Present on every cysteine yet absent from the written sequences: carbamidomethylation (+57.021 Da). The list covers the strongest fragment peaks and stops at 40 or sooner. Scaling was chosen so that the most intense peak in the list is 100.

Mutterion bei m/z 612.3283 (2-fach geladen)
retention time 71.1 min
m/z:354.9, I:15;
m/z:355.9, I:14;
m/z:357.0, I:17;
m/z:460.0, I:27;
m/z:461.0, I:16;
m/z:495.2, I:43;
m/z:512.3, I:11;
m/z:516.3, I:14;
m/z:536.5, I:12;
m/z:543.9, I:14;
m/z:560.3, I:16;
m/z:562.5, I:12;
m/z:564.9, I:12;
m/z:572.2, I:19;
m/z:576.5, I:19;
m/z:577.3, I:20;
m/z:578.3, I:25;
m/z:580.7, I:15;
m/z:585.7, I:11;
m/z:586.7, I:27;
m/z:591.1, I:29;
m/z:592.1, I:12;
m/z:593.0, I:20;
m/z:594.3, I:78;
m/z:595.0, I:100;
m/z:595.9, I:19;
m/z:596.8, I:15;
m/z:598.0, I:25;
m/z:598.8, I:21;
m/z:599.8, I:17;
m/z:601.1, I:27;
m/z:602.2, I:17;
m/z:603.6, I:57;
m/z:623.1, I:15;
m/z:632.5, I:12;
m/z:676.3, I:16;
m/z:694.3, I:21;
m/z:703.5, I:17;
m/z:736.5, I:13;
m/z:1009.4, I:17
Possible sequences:
1. ITDSLAFELSK 90%
PTMs: none
Monoisotopic mass: 1222.6445 Da
Precursor mass error: -2.0 ppm
Matched intensity: 18%
Cleavages seen: 3 of 10
From protein: Uncharacterized protein (PMACD_LOCUS12695, A0A821W1M7)
Labelled peaks: 512.3 = b5-H2O; 601.1 = b6; 603.6 = parent-H2O^2; 623.1 = y5; 676.3 = y6-H2O; 694.3 = y6; 1009.4 = y9

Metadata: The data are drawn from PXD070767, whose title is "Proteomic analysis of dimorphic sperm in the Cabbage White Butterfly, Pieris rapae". The sample is from Pieris rapae rapae. Experimental condition: health: wild-caught adult male. Protease for the digest: trypsin. The measurements used Orbitrap Fusion Lumos as the mass spectrometer and CID for fragmentation. Fragment m/z values are accurate only to about 0.5.